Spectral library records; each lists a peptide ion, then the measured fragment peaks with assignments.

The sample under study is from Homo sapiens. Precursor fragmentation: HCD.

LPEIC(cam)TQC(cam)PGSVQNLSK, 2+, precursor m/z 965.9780
{133.0431, 6.4} = imm(C(cam)) | {147.1130, 13.4} = y1 |
{183.1493, 22.2} = a2 | {185.1291, 4.5} |
{199.1078, 9.4} = internal PE-CO | {201.1234, 4.6} = internal LS |
{211.1440, 29.9} = b2 | {215.1395, 4.3} = internal EI-CO |
{216.1346, 5.6} = y2-H2O | {227.1028, 47.5} = internal PE |
{228.1342, 5.6} = internal VQ | {234.1452, 32.0} = y2 |
{243.1342, 4.3} = internal EI | {256.1657, 5.4} |
{274.1218, 7.0} = internal IC(cam) | {312.1916, 7.7} = a3 |
{322.1750, 5.7} = b3-H2O | {340.1871, 100.0} = b3 |
{347.2280, 10.5} = y3 | {372.1347, 5.7} = internal C(cam)TQ-H2O |
{390.1432, 8.4} = internal C(cam)TQ | {409.2087, 6.2} |
{425.2764, 22.4} = a4 | {444.2469, 4.5} = y4-NH3 |
{453.2716, 22.5} = b4 | {461.2719, 20.1} = y4 |
{469.2400, 6.2} = internal PGSVQ | {472.2198, 4.6} |
{500.2173, 16.9} = internal PEIC(cam) | {550.1762, 4.9} = internal C(cam)TQC(cam) |
{571.3178, 4.8} = y5-H2O | {572.3109, 10.3} = y5-NH3 |
{583.2812, 8.9} = internal PGSVQN | {585.3040, 6.2} = a5 |
{589.3312, 23.8} = y5 | {613.3040, 11.5} = b5 |
{614.2998, 4.9} | {688.4042, 8.7} = y6 |
{696.3636, 9.9} | {714.3483, 6.3} = b6 |
{729.3203, 8.7} = internal PEIC(cam)TQ | {731.3685, 6.5} |
{775.4279, 5.7} = y7 | {824.3983, 4.9} = b7-H2O |
{832.4475, 7.0} = y8 | {842.4098, 9.8} = b7 |
{889.3478, 6.9} | {911.4704, 5.8} |
{912.4780, 10.7} = y9-NH3 | {929.5059, 95.3} = y9 |
{974.4380, 4.4} = a8 | {1002.4380, 15.5} = b8 |
{1072.5132, 8.2} = y10-NH3 | {1089.5380, 37.3} = y10 |
{1200.5751, 13.4} = y11-NH3 | {1217.6029, 10.0} = y11 |
{1218.5868, 5.7} | {1318.6461, 23.9} = y12 |
{1461.6333, 6.7} = y13-NH3 | {1478.6804, 28.2} = y13 |
{1480.6606, 7.2} | {1591.7566, 9.4} = y14 |
{1592.7385, 6.6} | {1720.7728, 5.5}
Est. probability: 0.99

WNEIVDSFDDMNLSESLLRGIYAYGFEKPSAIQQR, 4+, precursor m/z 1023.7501
{110.0709, 9.3} | {120.0803, 44.2} = imm(F) |
{129.1019, 36.2} | {130.0644, 7.5} |
{136.0750, 26.4} = imm(Y) | {137.1156, 23.8} |
{159.0910, 70.4} = imm(W) | {169.1325, 6.0} |
{170.0588, 7.5} | {175.1187, 7.2} = y1 |
{191.1172, 6.4} | {214.0972, 8.2} |
{215.1374, 9.0} = internal EI-CO | {217.9516, 13.7} |
{243.1311, 7.6} = internal EI | {244.0914, 21.7} = internal NE |
{284.1011, 58.9} = b2-NH3 | {301.1291, 47.8} = b2 |
{357.1759, 9.1} = internal NEI | {396.1157, 8.7} |
{413.1457, 41.1} = b3-NH3 | {430.1702, 100.0} = b3 |
{464.2680, 10.6} = y8++ | {498.2319, 21.6} |
{515.2578, 6.1} = a4 | {526.2259, 17.7} = b4-NH3 |
{543.2513, 23.0} = b4 | {630.8357, 6.8} = y11++ |
{712.8691, 8.0} | {799.4418, 98.8} = y7 |
{927.5291, 9.2} = y8 | {957.8373, 10.1} = y25+++ |
{992.5095, 7.6} = y17++ | {996.1696, 14.6} = y26+++ |
{1028.6393, 6.9} | {1034.4998, 15.1} = y27+++ |
{1083.5271, 26.6} = y28+++ | {1106.8634, 6.2} |
{1107.8289, 6.2} | {1109.5510, 6.6} |
{1112.5439, 37.5} = y29+++ | {1131.5660, 6.0} |
{1145.5363, 18.5} | {1149.1091, 6.2} = y20++ |
{1149.6057, 17.6} | {1150.8845, 35.1} = y30+++ |
{1178.2253, 9.5} | {1183.8992, 55.8} = y31+++ |
{1187.5837, 7.7} | {1221.6136, 8.8} = y32+++ |
{1221.9249, 22.3} | {1253.6162, 9.0} |
{1257.1550, 29.4} = y22++ | {1260.6613, 18.8} = y11 |
{1261.6364, 8.3} | {1314.1826, 6.9} |
{1370.7073, 8.5} = y24++ | {1371.1957, 18.8} |
{1436.7302, 8.9} | {1551.2574, 16.7} = y27++ |
{1552.2231, 9.4} | {1625.7806, 7.0} |
{2730.2820, 6.8} | {3881.7422, 6.4}
Est. probability: 0.99

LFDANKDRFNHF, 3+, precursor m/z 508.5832
{101.0707, 4.5} | {102.0549, 6.4} |
{110.0710, 35.7} = imm(H) | {120.0651, 10.6} |
{120.0804, 100.0} = imm(F) | {129.1018, 23.5} |
{130.0492, 4.7} | {132.0806, 5.6} |
{133.0602, 3.2} | {136.0750, 17.4} |
{137.1158, 29.9} | {147.0758, 4.1} |
{155.1263, 3.3} | {156.0760, 6.7} |
{159.0756, 6.1} | {159.0909, 6.9} |
{159.1121, 3.5} | {166.0855, 6.9} = y1 |
{169.1323, 5.7} | {170.0591, 3.9} |
{173.0910, 5.3} | {175.1180, 5.3} |
{193.0961, 11.4} | {201.1224, 3.3} |
{202.0818, 9.2} | {216.1123, 4.2} |
{226.1169, 3.9} | {230.1125, 14.1} |
{233.1638, 39.3} = a2 | {261.1577, 4.1} = b2 |
{263.1013, 7.0} = internal FD | {279.1678, 3.5} |
{303.1433, 11.7} = y2 | {410.2071, 3.4} |
{451.7465, 3.8} | {465.7424, 7.1} |
{478.2440, 8.6} | {483.7300, 3.1} |
{492.2423, 4.0} | {492.7386, 4.8} |
{527.2481, 4.8} | {530.7545, 4.9} |
{535.7564, 17.3} | {539.2718, 6.6} |
{541.2389, 6.7} | {549.7533, 8.2} |
{550.2515, 9.9} | {558.7578, 7.9} |
{566.2687, 6.4} = y9-NH3++ | {574.7791, 8.4} = y9++ |
{609.2925, 13.3} | {614.7774, 5.2} |
{615.2698, 5.4} | {623.2905, 9.6} = y10-H2O++ |
{623.7814, 16.5} = y10-NH3++ | {632.2919, 26.0} = y10++ |
{688.3076, 3.8} | {697.3166, 7.4} = y11-NH3++ |
{705.8268, 16.2} = y11++ | {720.3518, 4.5} = y5 |
{835.3769, 4.6} = y6 | {961.4366, 4.5} |
{963.4714, 3.3} = y7 | {1108.5073, 3.9}
Est. probability: 0.99

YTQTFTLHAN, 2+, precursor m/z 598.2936
{101.0719, 28.6} = imm(Q) | {110.0722, 32.0} = imm(H) |
{119.0500, 5.9} | {119.0824, 7.7} |
{120.0817, 13.9} = imm(F) | {129.1031, 6.0} |
{133.0614, 7.5} = y1 | {136.0765, 100.0} = imm(Y) |
{147.1135, 6.5} | {175.0875, 3.6} |
{185.0930, 5.6} | {187.0723, 5.7} = y2-NH3 |
{192.1029, 45.8} | {193.1915, 4.8} |
{193.2032, 3.6} | {195.0774, 4.8} |
{202.0872, 5.1} | {202.1199, 3.6} = internal TQ-CO |
{204.0988, 7.1} = y2 | {209.1044, 14.1} = internal HA |
{212.1042, 8.5} = internal TQ-H2O | {213.0882, 5.0} |
{230.0824, 6.2} | {230.1148, 16.3} = internal TQ |
{237.1247, 48.7} = a2 | {240.0994, 3.3} |
{247.1091, 12.8} = b2-H2O | {251.1515, 6.1} = internal LH |
{265.1196, 15.3} = b2 | {322.1895, 3.7} = internal LHA |
{324.1320, 3.9} = y3-NH3 | {332.1635, 3.6} |
{339.1680, 9.2} | {341.1587, 50.0} = y3 |
{352.2005, 8.2} = internal TLH | {355.6865, 4.3} |
{375.1681, 8.1} = b3-H2O | {423.2370, 4.2} = internal TLHA |
{443.1943, 4.9} | {448.2267, 3.1} |
{448.7188, 4.3} | {454.2426, 11.4} = y4 |
{457.2326, 13.0} = y8-H2O++ | {471.2751, 3.7} |
{499.2695, 3.8} = internal FTLH | {555.2921, 22.3} = y5 |
{570.3047, 6.9} | {572.3220, 5.3} |
{573.3112, 3.3} | {600.3173, 8.4} |
{671.3548, 8.3} | {702.3608, 21.3} = y6 |
{710.3688, 3.3} | {711.3505, 6.8} |
{728.3782, 3.8} | {782.3914, 3.1} |
{785.3984, 4.0} = y7-H2O | {799.4141, 3.6} |
{803.4090, 29.3} = y7 | {896.4341, 3.5} |
{913.4587, 6.6} = y8-H2O | {914.4429, 15.6} = y8-NH3 |
{931.4702, 11.7} = y8 | {1032.5151, 7.1} = y9
Est. probability: 0.99